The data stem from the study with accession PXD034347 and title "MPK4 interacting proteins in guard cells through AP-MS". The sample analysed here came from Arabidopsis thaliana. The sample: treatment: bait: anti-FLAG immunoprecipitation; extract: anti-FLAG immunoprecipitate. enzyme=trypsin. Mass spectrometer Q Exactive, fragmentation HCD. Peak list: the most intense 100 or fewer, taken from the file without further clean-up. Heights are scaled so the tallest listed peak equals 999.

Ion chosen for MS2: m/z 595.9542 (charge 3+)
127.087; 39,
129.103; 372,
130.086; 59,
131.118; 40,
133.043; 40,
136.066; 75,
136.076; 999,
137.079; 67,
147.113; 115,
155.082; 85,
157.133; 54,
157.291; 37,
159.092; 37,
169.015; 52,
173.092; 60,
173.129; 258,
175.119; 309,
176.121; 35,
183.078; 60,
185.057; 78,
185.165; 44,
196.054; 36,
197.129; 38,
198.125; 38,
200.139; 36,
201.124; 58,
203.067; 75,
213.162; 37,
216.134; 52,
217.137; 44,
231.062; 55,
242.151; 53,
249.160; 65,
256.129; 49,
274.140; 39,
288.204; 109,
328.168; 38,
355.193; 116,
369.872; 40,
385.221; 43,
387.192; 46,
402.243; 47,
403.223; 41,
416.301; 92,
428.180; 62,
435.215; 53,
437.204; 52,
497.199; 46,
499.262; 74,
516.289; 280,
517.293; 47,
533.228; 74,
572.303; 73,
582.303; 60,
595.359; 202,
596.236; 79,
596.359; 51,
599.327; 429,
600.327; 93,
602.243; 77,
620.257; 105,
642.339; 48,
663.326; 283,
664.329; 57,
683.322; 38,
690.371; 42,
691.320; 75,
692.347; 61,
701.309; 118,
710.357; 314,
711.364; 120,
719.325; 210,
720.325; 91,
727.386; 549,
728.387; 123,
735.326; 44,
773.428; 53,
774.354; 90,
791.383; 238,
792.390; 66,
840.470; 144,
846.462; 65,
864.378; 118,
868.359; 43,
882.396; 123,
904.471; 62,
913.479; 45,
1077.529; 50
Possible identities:
  DDSKSSVYLQM(+15.99)NNLR [very high, 99%]
Explained intensity: 60%
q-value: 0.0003
Assigned peaks:
m/z 136.08: immonium Y
m/z 727.39: y6-CH4SO
m/z 599.33: y5-CH4SO
m/z 175.12: y1
m/z 663.33: y5
m/z 516.29: y4
m/z 791.38: y6
m/z 719.33: b7
m/z 840.47: y7-CH4SO
m/z 728.39: y6-CH4SO+i
m/z 882.40: b8
m/z 701.31: b7-H2O
m/z 864.38: b8-H2O
m/z 288.20: y2
m/z 620.26: b6
m/z 600.33: y5-CH4SO+i
m/z 720.33: b7+i
m/z 774.35: y6-NH3
m/z 602.24: b6-H2O
m/z 203.07: a2
m/z 499.26: y4-NH3
m/z 533.23: b5
m/z 137.08: immonium Y+i
m/z 792.39: y6+i
m/z 428.18: b4-H2O
m/z 904.47: y7
m/z 664.33: y5+i
m/z 231.06: b2
m/z 242.15: internal LQ
m/z 216.13: internal SK
m/z 437.20: internal SSVY
m/z 256.13: internal SSV-H2O
m/z 517.29: y4+i
m/z 402.24: y3
m/z 385.22: y3-NH3
m/z 274.14: internal SSV
m/z 198.13: internal SK-H2O
m/z 176.12: y1+i